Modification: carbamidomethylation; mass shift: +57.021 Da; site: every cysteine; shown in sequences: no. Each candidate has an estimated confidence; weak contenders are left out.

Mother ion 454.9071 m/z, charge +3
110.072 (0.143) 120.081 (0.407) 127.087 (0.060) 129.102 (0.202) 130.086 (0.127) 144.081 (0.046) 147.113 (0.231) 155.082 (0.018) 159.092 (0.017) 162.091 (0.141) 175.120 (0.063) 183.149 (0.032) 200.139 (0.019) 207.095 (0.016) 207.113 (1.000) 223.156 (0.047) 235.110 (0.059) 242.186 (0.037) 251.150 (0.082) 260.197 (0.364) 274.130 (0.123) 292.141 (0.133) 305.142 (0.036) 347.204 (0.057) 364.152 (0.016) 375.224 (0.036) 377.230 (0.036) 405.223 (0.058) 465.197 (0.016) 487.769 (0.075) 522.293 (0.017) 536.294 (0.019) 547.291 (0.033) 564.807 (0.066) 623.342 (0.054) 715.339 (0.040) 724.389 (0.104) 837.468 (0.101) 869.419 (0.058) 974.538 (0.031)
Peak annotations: y1 +K (147.113) | y2 +L (260.197) | y3 +D (375.224) | y4 +F (522.293) | y5 +T (623.342) | y6 +T (724.389) | y7 +L (837.468) | y8 +H (974.538) | y8++ (487.769) | y9++ +P (536.294) | y10++ +G (564.807) | b2 +SF (235.110) | y1-H2O (129.102) | y1-NH3 (130.086) | y2-H2O (242.186) | a2 (207.113) | internal-GP-CO (127.087) | internal-GP (155.082) | internal-HL-CO (223.156) | internal-HL (251.150) | internal-GPH (292.141) | internal-TFD (364.152) | internal-GPHL (405.223) | internal-TTFD (465.197) | imm(H) (110.072) | imm(F) (120.081)
Sequences that fit:
  SFGPHLTTFDLK (prob. 0.99)
Mods: none
Calculated mass: 1361.6980 Da
Mass error: +1.1 ppm
Matched intensity: 83%
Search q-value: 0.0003
From protein: Small ribosomal subunit protein mS33 (BJF96_g257, A0A2J8CW13)
Species: Verticillium dahliae
Observed mass: 1361.699 Da

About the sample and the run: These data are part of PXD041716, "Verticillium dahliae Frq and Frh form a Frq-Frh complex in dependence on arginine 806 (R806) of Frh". Species: Verticillium dahliae JR2. Sample details: strain: JR2; material: mycelium; medium: simulated xylem medium (liquid); time: 2 days. Enzyme: trypsin. Fragment spectra were generated by HCD and measured on Q Exactive HF.